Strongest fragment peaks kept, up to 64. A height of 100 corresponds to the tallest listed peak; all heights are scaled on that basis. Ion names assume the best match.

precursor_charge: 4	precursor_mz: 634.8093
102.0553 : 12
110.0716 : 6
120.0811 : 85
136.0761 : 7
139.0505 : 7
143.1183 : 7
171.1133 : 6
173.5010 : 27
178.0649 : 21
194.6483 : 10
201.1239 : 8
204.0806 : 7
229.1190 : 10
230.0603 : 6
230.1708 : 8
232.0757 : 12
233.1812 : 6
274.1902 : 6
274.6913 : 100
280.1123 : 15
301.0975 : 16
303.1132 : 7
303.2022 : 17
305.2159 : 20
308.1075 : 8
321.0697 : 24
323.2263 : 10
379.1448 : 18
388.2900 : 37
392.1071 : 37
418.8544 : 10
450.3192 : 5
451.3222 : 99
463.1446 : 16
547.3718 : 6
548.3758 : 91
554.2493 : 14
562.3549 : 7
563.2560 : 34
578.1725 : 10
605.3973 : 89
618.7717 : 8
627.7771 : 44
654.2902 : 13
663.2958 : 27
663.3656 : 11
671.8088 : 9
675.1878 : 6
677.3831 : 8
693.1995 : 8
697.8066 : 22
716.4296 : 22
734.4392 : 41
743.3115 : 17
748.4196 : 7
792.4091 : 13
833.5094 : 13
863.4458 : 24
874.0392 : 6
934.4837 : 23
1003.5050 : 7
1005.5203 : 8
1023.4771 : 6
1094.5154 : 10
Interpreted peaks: 451.3222 is y1 | 548.3758 is y2 | 274.6913 is y2^2 | 605.3973 is y3 | 303.2022 is y3^2 | 734.4392 is y4 | 833.5094 is y5 | 321.0697 is b2 | 392.1071 is b3 | 463.1446 is b4 | 578.1725 is b5 | 693.1995 is b6 | 563.2560 is b7^2 | 627.7771 is b8^2 | 663.2958 is b9^2 | 743.3115 is b10^2 | 716.4296 is y4-H2O | 675.1878 is b6-H2O | 554.2493 is b7-H2O^2 | 618.7717 is b8-H2O^2 | 654.2902 is b9-H2O^2 | 143.1183 is internal-AV-CO | 171.1133 is internal-AV | 201.1239 is internal-VE-CO | 204.0806 is internal-C(+57.02)A-CO | 229.1190 is internal-VE | 232.0757 is internal-C(+57.02)A | 280.1123 is internal-C(+57.02)F-CO | 303.1132 is internal-C(+57.02)AA | 308.1075 is internal-C(+57.02)F | 379.1448 is internal-AC(+57.02)F | 562.3549 is internal-K(+304.21)E | 663.3656 is internal-DDK(+304.21) | 677.3831 is internal-DK(+304.21)E | 748.4196 is internal-DK(+304.21)EA | 792.4091 is internal-DDK(+304.21)E | 102.0553 is imm E | 120.0811 is imm F | 305.2159 is intact tag
Top hit: C(+57.02)C(+57.02)AADDK(+304.21)EAC(+57.02)FAVEGPK(+304.21)
Conf.: confident
Modifications: carbamidomethylation on C1, carbamidomethylation on C2, a TMTpro tag on K7, carbamidomethylation on C10 and a TMTpro tag on K17 | Calculated mass: 2535.2053 Da | Precursor mass error: +1.1 ppm | Intensity explained: 77% | Cleavages seen: 14 of 16 | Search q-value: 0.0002

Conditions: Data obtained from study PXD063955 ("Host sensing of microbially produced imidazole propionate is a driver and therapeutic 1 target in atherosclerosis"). The sample under study is from Mus musculus. Proteins were proteolysed with trypsin. The peptide ions were fragmented by HCD; the mass spectrometer was Orbitrap Fusion.